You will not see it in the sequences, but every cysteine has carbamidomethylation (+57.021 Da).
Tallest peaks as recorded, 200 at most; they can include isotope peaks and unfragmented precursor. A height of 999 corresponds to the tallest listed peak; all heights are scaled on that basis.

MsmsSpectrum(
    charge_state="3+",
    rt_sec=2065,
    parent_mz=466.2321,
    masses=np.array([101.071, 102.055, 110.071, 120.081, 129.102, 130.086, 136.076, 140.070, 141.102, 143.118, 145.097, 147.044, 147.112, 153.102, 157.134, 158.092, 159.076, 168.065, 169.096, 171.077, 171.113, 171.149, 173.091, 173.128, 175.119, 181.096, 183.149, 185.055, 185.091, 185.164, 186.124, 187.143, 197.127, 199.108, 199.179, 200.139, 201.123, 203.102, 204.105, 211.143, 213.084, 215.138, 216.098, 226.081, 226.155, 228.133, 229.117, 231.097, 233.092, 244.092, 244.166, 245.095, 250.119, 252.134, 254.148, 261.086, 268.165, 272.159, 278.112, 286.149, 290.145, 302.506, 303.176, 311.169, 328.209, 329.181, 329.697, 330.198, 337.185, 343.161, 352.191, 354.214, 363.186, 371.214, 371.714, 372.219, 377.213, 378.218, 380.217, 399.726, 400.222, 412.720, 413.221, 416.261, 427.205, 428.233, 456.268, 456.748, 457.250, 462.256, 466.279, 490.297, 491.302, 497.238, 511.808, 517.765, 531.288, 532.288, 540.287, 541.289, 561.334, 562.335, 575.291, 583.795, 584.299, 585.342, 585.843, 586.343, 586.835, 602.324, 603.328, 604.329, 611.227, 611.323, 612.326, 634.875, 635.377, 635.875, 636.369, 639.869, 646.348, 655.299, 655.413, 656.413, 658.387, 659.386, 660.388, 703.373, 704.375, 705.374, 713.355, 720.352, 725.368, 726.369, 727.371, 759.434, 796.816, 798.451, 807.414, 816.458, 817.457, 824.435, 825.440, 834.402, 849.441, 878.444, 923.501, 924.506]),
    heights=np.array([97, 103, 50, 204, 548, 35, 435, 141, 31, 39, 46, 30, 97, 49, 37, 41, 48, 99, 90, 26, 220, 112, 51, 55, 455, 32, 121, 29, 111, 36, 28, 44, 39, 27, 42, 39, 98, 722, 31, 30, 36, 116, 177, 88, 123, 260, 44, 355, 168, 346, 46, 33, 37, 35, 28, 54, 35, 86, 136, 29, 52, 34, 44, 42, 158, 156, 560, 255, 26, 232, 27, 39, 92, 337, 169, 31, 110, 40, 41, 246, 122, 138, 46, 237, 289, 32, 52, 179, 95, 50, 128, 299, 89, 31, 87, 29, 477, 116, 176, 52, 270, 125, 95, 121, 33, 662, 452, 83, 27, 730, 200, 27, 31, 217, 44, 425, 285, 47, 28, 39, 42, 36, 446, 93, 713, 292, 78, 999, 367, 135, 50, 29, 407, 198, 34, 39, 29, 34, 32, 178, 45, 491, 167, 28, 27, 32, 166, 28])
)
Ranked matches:
* TENEVVNALHDR - 99%
Mods: none | Molecular formula: C57H93N19O22 | Calculated mass: 1395.6743 Da | Error: +0.2 ppm | Share of listed intensity explained: 23% | Bond coverage: 9 of 11 | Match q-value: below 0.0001 | Protein: Phosphoribosylformylglycinamidine synthase (A0A7M7QV66) | Organism: Nasonia vitripennis | Neutral mass: 1395.674 Da
Peaks accounted for:
  175.119 y1 +R
  290.145 y2 +D
  427.205 y3 +H
  540.287 y4 +L
  611.323 y5 +A
  725.368 y6 +N
  363.186 y6^2
  824.435 y7 +V
  412.720 y7^2
  923.501 y8 +V
  462.256 y8^2
  583.795 y10^2 +NE
  231.097 b2 +TE
  158.092 y1-NH3
  807.414 y7-NH3
  517.765 y9-H2O^2
  213.084 b2-H2O
  203.102 a2
  343.161 internal-NEV
  102.055 immonium E
  110.071 immonium H
  204.105 a2+i
  413.221 y7^2+i
  541.289 y4+i
  584.299 y10^2+i
  612.326 y5+i
  726.369 y6+i
  727.371 y6+2i
  825.440 y7+i
  924.506 y8+i
Further peaks fit a co-eluting peptide: LGTPALTTR, 2+, precursor 465.27. Ions: b2 171.113, b3 272.159, y3 377.213, y4 490.297, y5 561.334, y6 658.387, y7 759.434, y8 816.458

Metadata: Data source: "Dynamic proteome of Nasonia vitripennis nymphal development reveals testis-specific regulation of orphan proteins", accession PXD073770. Material from Nasonia vitripennis was analysed. The peptides result from digestion with trypsin. The peptides were measured on Q Exactive HF.